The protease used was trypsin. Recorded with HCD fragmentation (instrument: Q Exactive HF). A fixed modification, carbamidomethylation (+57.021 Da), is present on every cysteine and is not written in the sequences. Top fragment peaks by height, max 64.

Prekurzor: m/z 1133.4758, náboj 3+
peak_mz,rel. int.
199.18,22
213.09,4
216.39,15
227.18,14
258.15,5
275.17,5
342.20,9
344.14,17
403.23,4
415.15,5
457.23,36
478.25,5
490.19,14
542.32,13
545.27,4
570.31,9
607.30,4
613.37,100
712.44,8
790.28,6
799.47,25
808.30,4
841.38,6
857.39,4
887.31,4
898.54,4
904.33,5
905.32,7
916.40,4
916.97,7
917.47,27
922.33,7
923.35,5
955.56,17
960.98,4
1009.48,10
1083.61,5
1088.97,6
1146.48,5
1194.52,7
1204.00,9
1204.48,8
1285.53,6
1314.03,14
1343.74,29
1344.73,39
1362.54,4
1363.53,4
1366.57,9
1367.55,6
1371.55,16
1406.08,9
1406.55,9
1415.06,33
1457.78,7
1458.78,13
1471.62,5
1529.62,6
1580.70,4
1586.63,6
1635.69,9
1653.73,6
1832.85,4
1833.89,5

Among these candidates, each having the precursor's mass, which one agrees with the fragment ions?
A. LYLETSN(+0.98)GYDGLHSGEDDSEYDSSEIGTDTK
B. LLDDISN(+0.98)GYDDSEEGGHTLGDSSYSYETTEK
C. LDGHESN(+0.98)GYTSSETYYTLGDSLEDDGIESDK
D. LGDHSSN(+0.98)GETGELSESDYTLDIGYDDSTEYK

B, namely LLDDISN(+0.98)GYDDSEEGGHTLGDSSYSYETTEK. A count of matched b and y ions gives 0 for A, 20 for B, 0 for C and 0 for D.

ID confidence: secure
Assigned peaks:
y(4) 478.25
y(5) +E 607.30
y(7) +SY 857.39
y(10) +SSY 1194.52
y(12) +GD 1366.57
y(14) +TL 1580.70
y(17)^2 +GGH 916.40
y(20)^2 +SEE 1088.97
y(22)^2 +DD 1204.00
y(23)^2 +Y 1285.53
y(24)^2 +G 1314.03
y(25)^2 +N(+0.98) 1371.55
y(26)^2 +S 1415.06
y(27)^2 +I 1471.62
y(29)^2 +DD 1586.63
b(2) +LL 227.18
b(3) +D 342.20
b(4) +D 457.23
b(5) +I 570.31
b(22)^2 1146.48
y(2)-18 258.15
y(25)-18^2 1362.54
y(26)-17^2 1406.55
a(2) 199.18
a(5) 542.32
internal LDD 344.14